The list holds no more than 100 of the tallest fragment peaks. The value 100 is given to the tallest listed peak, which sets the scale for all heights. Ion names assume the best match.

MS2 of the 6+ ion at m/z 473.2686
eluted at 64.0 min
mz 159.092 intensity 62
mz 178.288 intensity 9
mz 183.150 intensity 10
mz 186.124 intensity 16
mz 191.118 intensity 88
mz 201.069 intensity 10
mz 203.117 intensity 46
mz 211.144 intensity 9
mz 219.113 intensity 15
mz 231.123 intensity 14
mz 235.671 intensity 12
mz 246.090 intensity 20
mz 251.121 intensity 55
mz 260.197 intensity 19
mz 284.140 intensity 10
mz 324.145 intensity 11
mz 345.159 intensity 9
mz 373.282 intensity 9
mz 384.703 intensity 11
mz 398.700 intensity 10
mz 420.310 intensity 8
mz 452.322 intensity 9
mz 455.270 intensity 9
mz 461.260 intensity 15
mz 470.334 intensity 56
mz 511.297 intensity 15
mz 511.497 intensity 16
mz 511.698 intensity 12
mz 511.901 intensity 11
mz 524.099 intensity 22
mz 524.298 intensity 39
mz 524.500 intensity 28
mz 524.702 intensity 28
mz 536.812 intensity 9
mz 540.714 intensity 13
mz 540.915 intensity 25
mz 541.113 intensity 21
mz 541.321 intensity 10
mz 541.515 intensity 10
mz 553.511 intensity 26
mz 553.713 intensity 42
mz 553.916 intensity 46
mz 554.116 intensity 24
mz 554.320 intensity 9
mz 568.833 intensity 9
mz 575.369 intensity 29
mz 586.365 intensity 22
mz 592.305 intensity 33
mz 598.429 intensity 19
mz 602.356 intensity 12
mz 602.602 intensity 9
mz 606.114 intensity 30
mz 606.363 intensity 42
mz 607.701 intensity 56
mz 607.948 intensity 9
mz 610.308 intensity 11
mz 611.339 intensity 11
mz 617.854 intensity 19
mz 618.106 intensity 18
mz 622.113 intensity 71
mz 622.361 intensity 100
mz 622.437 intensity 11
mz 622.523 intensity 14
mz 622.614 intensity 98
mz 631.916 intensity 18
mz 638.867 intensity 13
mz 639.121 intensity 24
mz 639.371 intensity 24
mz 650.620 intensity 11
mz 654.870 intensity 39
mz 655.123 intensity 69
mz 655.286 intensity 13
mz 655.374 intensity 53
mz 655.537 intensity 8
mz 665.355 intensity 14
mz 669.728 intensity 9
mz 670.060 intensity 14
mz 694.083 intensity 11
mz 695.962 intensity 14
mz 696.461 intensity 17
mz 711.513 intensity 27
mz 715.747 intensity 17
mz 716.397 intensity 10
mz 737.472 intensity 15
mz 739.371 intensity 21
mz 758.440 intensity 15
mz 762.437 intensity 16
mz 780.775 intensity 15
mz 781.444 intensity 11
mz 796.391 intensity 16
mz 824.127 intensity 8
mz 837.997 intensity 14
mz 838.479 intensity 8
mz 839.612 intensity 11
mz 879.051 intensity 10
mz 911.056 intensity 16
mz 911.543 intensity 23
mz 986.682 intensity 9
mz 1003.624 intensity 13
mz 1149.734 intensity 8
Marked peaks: {"y_2 +LK": 260.20, "y_3 +L": 373.28, "y_4 +P": 470.33, "y_4 2+": 235.67, "y_5 +K": 598.43, "y_6 +I": 711.51, "y_7 +K": 839.61, "y_7 2+": 420.31, "y_8 +F": 986.68, "y_9 +Y": 1149.73, "y_9 2+": 575.37, "y_10 2+ +L": 631.92, "y_11 2+ +K": 695.96, "y_14 2+ +PWM[+15.9949]": 911.06, "y_14 3+": 607.70, "y_15 3+ +W": 669.73, "b_2 +AF": 219.11, "y_4-H2O": 452.32, "y_14-CH4SO 2+": 879.05, "a_2": 191.12, "MNV internal": 345.16, "imm W": 159.09, "y_15 3+ isotope": 670.06, "y_11 2+ isotope": 696.46}
Putative peptide: AFMNVKHWPWM[+15.9949]KLYFKIKPLLK, 85%; AFM[+15.9949]NVKHWPWMKLYFKIKPLLK, 10%
Positional isomers that this scan does not fully resolve.
PTMs: oxidation on M11 | Monoisotopic mass: 2833.5692 Da | Intensity explained: 25% | Measured neutral mass: 2833.568 Da | Residues the ladder does not order: A1-F2, M3-H7, P9-M11, L21-K22

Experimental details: Taxonomy: Mus musculus. Experimental condition: material: tibialis anterior muscle (pooled); extract: diGly (K-ε-GG) ubiquitin remnant peptide enrichment. The enzyme used for digestion was trypsin. Acquisition: HCD on Orbitrap Fusion Lumos.